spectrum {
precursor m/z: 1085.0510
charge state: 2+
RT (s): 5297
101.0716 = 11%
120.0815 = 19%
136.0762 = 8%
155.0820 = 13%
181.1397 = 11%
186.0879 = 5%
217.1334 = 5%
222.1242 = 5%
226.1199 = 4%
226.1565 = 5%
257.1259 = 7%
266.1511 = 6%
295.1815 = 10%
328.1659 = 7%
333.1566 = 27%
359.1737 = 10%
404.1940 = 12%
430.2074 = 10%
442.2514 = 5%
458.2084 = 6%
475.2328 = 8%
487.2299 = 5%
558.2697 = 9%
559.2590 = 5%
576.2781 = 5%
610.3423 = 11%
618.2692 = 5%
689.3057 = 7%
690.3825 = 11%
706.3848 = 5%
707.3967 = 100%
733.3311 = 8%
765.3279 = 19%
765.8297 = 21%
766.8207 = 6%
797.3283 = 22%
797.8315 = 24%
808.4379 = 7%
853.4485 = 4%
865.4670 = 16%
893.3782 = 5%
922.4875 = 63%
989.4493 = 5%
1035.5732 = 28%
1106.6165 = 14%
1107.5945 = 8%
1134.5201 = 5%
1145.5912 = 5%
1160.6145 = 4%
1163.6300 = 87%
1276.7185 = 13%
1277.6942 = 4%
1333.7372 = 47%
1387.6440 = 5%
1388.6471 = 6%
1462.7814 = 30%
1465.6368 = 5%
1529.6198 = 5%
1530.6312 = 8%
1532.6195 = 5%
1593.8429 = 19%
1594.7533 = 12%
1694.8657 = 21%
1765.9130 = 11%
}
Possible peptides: {"FGQAATMEGIGAIGGTPPAFNR[Label:13C(6)]": "99%"}
Mods: a heavy SILAC label on R22
Calculated monoisotopic mass: 2168.0780 Da
Backbone bonds with an ion: 18 of 21
From protein: Non-POU domain-containing octamer-binding protein (NONO, Q15233)
Order not fixed by the main ion series: F1-Q3, P18-A19
Fragment matches:
- 101.0716: Q immonium
- 120.0815: F immonium
- 181.1397: y1
- 186.0879: GQ internal
- 257.1259: GQA internal
- 266.1511: PPA internal
- 295.1815: y2
- 333.1566: b3
- 404.1940: b4
- 430.2074: PAFN internal
- 442.2514: y3
- 458.2084: b5-NH3
- 475.2328: b5
- 558.2697: b6-H2O
- 559.2590: b6-NH3
- 576.2781: b6
- 610.3423: y5
- 689.3057: b7-H2O
- 707.3967: y6
- 808.4379: y7
- 865.4670: y8
- 893.3782: b9
- 922.4875: y9
- 989.4493: b10-NH3
- 1035.5732: y10
- 1106.6165: y11
- 1134.5201: b12
- 1163.6300: y12
- 1276.7185: y13
- 1333.7372: y14
- 1462.7814: y15
- 1694.8657: y17
- 1765.9130: y18

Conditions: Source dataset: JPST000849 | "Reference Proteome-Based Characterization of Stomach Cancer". Species sampled: Homo sapiens. Peptides were generated by digestion with trypsin. Spectra were recorded on Q Exactive using HCD fragmentation.